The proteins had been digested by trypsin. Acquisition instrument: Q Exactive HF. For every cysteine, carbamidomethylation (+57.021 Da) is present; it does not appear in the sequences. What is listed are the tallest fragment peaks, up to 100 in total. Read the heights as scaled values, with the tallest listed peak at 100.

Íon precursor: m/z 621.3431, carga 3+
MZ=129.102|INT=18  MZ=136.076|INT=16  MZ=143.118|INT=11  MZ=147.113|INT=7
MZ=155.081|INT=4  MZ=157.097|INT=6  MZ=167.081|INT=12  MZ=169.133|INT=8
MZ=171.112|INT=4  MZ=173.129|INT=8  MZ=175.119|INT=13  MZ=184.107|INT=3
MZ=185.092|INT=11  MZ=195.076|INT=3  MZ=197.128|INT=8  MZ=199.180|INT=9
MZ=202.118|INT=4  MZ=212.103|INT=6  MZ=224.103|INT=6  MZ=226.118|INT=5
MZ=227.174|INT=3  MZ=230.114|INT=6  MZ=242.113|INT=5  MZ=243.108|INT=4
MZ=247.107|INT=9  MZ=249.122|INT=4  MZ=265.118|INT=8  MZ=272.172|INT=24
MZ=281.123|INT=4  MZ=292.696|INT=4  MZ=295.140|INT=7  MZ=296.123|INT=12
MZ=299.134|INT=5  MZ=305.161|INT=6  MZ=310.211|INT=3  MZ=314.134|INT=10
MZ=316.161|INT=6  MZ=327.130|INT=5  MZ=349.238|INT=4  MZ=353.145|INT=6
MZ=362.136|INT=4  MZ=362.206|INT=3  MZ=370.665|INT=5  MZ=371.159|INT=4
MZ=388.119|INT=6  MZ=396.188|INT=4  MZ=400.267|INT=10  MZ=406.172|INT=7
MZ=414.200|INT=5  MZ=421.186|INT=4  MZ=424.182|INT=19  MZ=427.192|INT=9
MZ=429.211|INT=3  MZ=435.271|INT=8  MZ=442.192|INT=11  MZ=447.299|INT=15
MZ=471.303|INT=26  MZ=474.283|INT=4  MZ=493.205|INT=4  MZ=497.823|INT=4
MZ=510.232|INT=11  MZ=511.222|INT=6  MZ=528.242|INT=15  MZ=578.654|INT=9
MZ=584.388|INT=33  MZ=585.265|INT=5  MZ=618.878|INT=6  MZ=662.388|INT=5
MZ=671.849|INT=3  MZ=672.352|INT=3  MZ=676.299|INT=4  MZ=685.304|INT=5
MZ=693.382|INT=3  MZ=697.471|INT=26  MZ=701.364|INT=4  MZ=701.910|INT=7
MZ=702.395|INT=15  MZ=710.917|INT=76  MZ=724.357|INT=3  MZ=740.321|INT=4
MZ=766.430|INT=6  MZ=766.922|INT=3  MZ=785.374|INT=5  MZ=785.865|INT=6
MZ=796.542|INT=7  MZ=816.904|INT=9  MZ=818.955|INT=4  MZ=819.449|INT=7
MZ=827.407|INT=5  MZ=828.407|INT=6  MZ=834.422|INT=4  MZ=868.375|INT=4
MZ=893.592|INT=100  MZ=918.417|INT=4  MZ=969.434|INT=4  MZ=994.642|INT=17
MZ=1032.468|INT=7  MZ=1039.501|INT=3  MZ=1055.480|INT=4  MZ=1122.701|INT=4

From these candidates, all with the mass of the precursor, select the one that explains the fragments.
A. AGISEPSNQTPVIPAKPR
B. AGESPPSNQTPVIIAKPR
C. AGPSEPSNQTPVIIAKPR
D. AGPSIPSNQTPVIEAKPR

C, that is, AGPSEPSNQTPVIIAKPR.

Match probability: 0.99
Matched peaks:
* 155.081 = int(GP)
* 157.097 = int(PS-CO)
* 167.081 = int(PS-H2O)
* 169.133 = int(PV-CO)
* 175.119 = y1
* 185.092 = int(PS)
* 197.128 = int(PV)
* 199.180 = int(II-CO)
* 202.118 = int(QT-CO)
* 212.103 = int(QT-H2O)
* 224.103 = int(GPS-H2O)
* 226.118 = b3
* 227.174 = int(II)
* 230.114 = int(QT)
* 242.113 = int(GPS)
* 243.108 = int(NQ)
* 272.172 = y2
* 281.123 = int(PSN-H2O)
* 292.696 = y5^2
* 295.140 = b4-H2O
* 296.123 = int(PSE-H2O)
* 299.134 = int(PSN)
* 310.211 = int(PVI)
* 314.134 = int(PSE)
* 349.238 = y6^2
* 371.159 = int(GPSE)
* 400.267 = y3
* 414.200 = a5
* 424.182 = b5-H2O
* 427.192 = int(PSNQ)
* 442.192 = b5
* 447.299 = y8^2
* 471.303 = y4
* 497.823 = y9^2
* 528.242 = int(PSNQT)
* 578.654 = y16^3
* 584.388 = y5
* 618.878 = y11^2
* 662.388 = y12^2
* 697.471 = y6
* 701.910 = y13-H2O^2
* 702.395 = y13-NH3^2
* 710.917 = y13^2
* 740.321 = b8
* 766.430 = y14-H2O^2
* 766.922 = y14-NH3^2
* 796.542 = y7
* 818.955 = y15^2
* 868.375 = b9
* 893.592 = y8
* 969.434 = b10
* 994.642 = y9
* 1122.701 = y10